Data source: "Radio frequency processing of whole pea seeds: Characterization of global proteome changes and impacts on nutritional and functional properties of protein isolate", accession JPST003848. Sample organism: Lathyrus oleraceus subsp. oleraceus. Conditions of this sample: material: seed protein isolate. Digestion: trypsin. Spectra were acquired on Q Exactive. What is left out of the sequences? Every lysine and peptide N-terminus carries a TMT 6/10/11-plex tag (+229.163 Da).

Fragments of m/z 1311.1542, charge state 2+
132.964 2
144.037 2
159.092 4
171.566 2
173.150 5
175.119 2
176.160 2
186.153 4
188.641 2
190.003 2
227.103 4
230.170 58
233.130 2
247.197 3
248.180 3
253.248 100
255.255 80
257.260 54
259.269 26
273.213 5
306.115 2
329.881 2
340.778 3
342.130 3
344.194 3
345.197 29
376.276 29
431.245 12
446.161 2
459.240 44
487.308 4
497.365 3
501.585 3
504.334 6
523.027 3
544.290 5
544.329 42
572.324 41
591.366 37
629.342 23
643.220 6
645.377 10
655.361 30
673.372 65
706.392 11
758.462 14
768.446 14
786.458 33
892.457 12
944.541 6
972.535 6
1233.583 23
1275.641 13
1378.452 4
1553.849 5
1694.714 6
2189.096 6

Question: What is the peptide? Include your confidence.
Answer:
1. DNLTLWTSDIPEDGEDSQK (very high)

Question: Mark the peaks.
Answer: {"b4": 673.372, "tag ion": 230.170, "b2": 459.240, "a3": 544.329, "b3": 572.324, "y3": 591.366, "b5": 786.458, "b4-H2O": 655.361, "b1": 345.197, "y1": 376.276, "y9": 1233.583, "a5": 758.462, "b5-H2O": 768.446, "b9": 1275.641, "a2": 431.245, "y6": 892.457, "y4": 706.392, "a4": 645.377, "b6": 972.535, "int PEDGED": 643.220, "y2": 504.334, "a6": 944.541, "imm(W)": 159.092, "int PE": 227.103, "y2-NH3": 487.308, "int PED": 342.130}

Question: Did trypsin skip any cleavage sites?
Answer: No missed cleavages.

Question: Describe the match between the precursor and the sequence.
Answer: Error +1.1 ppm vs. calculated m/z 1311.1528.

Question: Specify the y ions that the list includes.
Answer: y1, y2, y3, y4, y6 and y9.

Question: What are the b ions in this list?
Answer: b1, b2, b3, b4, b5, b6 and b9.